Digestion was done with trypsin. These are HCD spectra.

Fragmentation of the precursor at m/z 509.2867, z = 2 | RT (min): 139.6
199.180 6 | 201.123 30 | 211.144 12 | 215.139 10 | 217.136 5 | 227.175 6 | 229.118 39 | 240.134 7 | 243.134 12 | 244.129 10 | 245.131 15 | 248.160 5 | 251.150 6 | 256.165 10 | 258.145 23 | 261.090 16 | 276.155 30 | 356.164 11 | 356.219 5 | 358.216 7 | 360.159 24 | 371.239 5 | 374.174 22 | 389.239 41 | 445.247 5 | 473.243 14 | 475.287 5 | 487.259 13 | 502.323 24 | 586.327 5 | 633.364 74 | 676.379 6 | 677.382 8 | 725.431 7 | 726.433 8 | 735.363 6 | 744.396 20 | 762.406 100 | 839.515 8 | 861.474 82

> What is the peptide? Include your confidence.
GVVEMLLEK (99%)

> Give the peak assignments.
int(LL-CO)	199.180
int(VE-CO)	201.123
int(LE-CO)	215.139
int(ML-CO)	217.136
int(LL)	227.175
int(VE)	229.118
int(LE)	243.134
int(ML)	245.131
b3	256.165
y2-H2O	258.145
int(EM)	261.090
y2	276.155
int(EML-H2O)	356.164
int(LLE)	356.219
int(MLL)	358.216
int(VEM)	360.159
int(EML)	374.174
y3	389.239
int(VEML)	473.243
int(EMLL)	487.259
y4	502.323
y5	633.364
y6-H2O	744.396
y6	762.406
y7	861.474

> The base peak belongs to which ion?
The peak at m/z 762.406 belongs to y6, i.e. the last 6 residues (EMLLEK), charge 1+.

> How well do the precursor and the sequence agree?
Calculated m/z: 509.2861; error: +1.2 ppm.